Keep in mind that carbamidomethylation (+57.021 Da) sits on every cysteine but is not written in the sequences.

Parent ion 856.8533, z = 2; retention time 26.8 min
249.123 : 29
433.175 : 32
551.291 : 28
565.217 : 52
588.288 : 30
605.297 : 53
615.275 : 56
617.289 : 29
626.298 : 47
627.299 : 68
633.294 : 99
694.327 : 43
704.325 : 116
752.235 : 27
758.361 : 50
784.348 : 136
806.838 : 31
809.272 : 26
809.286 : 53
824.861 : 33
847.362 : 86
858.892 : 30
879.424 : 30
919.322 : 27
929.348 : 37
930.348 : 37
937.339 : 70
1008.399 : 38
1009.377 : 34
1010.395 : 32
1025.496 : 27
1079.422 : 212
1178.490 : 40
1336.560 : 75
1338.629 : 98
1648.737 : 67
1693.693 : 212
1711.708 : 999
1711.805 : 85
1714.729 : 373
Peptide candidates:
1. YMS[Phospho]PEQISSQDYGK	weak
2. Y[Phospho]MSPEQISSQDYGK	very weak
Observed mass: 1711.692 Da
Annotated peaks (top candidate): 617.289 (y11-18^2), 626.298 (y11^2), 784.348 (y7), 879.424 (y8-18), 929.348 (b7), 930.348 (b7+i), 1025.496 (y9)

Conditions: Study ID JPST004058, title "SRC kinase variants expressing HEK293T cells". Sample origin: Homo sapiens. Lysate digested with EasyPep Mini kit; phosphopeptides enriched with High-Select TiO2 kit; LC-MS/MS. Recorded for this sample: strain: HEK293T; material: cell lysate; extract: TiO2 phosphopeptide enrichment. Peptides were generated by digestion with trypsin.